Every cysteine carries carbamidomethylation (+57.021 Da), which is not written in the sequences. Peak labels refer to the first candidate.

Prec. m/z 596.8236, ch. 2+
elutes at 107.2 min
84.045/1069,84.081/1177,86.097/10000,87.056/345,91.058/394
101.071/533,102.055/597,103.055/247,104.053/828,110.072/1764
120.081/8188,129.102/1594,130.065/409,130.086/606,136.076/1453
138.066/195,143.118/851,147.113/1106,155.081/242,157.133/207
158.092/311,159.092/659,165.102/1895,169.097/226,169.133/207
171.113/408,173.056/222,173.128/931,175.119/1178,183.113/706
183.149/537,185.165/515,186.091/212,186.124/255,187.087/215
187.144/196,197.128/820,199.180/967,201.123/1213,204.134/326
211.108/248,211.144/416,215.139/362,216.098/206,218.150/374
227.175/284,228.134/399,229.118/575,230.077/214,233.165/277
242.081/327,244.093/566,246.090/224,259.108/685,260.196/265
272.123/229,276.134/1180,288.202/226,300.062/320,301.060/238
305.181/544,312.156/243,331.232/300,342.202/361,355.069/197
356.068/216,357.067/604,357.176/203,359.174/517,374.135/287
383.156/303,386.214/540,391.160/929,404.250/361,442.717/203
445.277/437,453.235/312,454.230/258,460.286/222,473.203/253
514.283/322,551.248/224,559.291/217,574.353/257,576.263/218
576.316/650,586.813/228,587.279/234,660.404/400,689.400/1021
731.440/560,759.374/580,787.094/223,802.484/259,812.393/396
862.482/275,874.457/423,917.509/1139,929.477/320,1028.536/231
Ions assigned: 147.113 = y1; 218.150 = y2; 331.232 = y3; 445.277 = y4; 576.316 = y5; 689.400 = y6; 802.484 = y7; 917.509 = y8; 276.134 = b2; 391.160 = b3; 129.102 = y1-H2O; 130.086 = y1-NH3; 201.123 = y2-NH3; 559.291 = y5-NH3; 514.283 = y9-H2O++; 259.108 = b2-NH3; 374.135 = b3-NH3; 199.180 = internal-IL-CO; 216.098 = internal-QD-CO; 227.175 = internal-IL; 228.134 = internal-NL; 229.118 = internal-DI; 244.093 = internal-QD; 246.090 = internal-MN; 342.202 = internal-DIL; 357.176 = internal-QDI; 359.174 = internal-LMN; 84.045 = Q-NH3 immonium; 84.081 = K-NH3 immonium; 86.097 = L/I immonium; 87.056 = N immonium; 101.071 = Q immonium; 104.053 = M immonium; 120.081 = F immonium
Leading candidate: FQDILMNLAK
Assignment confidence: 0.99
PTMs: none
Calculated monoisotopic mass: 1191.6322 Da
Precursor error: +0.4 ppm
Intensity explained: 58%
Cleavages seen: 8 of 9
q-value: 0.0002
From protein: Talin 2a (tln2a, A0A8C4IQ23)
Protein positions: 687-696
Species: Dicentrarchus labrax
Observed mass: 1191.633 Da
Stretches of unproven order: F1-Q2

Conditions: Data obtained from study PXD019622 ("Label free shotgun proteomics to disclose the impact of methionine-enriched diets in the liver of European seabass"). Sampled organism(s): Dicentrarchus labrax. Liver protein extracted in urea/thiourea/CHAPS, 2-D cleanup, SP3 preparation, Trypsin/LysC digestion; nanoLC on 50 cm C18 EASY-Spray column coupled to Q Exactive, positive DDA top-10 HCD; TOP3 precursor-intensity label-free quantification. Experimental condition: material: liver; time: 85 days of feeding. Protease used: trypsin. Tandem mass spectra were obtained on Q Exactive.